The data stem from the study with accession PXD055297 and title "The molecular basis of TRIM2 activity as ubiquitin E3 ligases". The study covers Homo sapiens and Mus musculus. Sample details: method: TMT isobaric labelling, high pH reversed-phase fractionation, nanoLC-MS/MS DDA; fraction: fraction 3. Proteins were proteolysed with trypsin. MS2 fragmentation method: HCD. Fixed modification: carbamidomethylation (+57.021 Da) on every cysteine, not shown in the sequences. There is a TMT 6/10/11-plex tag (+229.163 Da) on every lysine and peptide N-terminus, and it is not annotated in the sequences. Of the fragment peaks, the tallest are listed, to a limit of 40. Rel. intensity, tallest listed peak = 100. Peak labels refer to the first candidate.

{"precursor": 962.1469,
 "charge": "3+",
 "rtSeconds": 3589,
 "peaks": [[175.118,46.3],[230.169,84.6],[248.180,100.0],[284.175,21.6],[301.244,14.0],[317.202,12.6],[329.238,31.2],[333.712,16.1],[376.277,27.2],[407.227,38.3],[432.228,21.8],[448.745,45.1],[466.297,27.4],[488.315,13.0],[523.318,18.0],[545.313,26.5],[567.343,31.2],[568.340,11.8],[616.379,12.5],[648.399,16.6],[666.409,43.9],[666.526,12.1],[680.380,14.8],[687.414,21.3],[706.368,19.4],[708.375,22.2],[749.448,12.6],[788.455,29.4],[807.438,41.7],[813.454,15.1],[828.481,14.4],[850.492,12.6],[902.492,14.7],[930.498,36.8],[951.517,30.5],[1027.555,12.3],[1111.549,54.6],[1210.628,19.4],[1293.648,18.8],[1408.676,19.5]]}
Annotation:
175.118: y1 +R
488.315: y4 +TLV
616.379: y5 +Q
687.414: y6 +A
788.455: y7 +T
951.517: y8 +Y
1111.549: y9 +C
1210.628: y10 +V
329.238: b1 +V
466.297: b2 +H
567.343: b3 +T
284.175: b3^2
666.409: b4 +V
333.712: b4^2
813.454: b5 +M[+15.9949]
407.227: b5^2
648.399: b4-18
749.448: b5-64
850.492: b6-64
448.745: b6-18^2
301.244: a1
230.169: intact tag
Best hit: VHTVM[+15.9949]TLEQQDM[+15.9949]VCYTAQTLVR
Confidence: 99%
Other candidates: nothing close
Modifications: oxidation on M5 and oxidation on M12
Molecular formula: C119[13C]4H203N32[15N]O40S3
Error: +2.0 ppm
Matched intensity: 59%
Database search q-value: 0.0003
Protein match: Interleukin enhancer-binding factor 2 (ILF2, Q12905)
Location: 298-319
Species: Homo sapiens